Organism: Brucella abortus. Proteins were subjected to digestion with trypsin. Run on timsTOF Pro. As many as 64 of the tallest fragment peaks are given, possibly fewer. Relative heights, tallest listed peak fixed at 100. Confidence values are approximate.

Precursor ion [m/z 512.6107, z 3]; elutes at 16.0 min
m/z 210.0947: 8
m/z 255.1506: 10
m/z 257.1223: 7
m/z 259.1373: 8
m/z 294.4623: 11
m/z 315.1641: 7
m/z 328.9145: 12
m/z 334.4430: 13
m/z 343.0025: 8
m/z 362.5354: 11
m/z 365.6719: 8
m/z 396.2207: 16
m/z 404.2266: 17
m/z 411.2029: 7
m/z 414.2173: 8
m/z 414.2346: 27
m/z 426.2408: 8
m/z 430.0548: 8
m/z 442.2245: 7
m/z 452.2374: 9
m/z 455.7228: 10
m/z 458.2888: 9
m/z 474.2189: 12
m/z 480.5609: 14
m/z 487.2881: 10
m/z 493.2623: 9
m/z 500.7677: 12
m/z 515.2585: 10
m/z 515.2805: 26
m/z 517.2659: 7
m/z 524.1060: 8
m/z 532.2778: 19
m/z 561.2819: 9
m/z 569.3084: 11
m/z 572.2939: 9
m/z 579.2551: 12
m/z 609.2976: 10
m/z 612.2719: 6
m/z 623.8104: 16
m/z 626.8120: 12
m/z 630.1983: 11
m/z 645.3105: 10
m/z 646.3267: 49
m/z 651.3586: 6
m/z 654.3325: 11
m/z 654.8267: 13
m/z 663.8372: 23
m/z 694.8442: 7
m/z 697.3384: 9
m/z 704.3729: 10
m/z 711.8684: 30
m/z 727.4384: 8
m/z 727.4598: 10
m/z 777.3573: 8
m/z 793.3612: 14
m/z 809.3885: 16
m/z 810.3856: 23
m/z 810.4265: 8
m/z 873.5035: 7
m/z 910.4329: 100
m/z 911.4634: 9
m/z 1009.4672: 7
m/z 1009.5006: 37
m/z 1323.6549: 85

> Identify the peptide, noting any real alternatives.
* LVADKVTYNQQTR (confidence 99%)

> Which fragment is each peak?
910.4329 y_7, 1323.6549 y_11, 646.3267 y_5, 1009.5006 y_8, 711.8684 y_12²⁺, 414.2346 VADK internal, 532.2778 y_4, 404.2266 y_3, 809.3885 y_6, 626.8120 y_10²⁺, 569.3084 y_9²⁺, 515.2585 y_4-NH3, 455.7228 y_7²⁺, 259.1373 y_2-NH3, 727.4384 b_7, 315.1641 ADK internal, 257.1223 QQ internal

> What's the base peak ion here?
m/z 910.4329 is y_7: the last 7 residues (TYNQQTR), charge 1+.

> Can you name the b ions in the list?
b7.

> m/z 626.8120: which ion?
At m/z 626.8120 the ion is y_10²⁺, which denotes the last 10 residues (DKVTYNQQTR), charge 2+.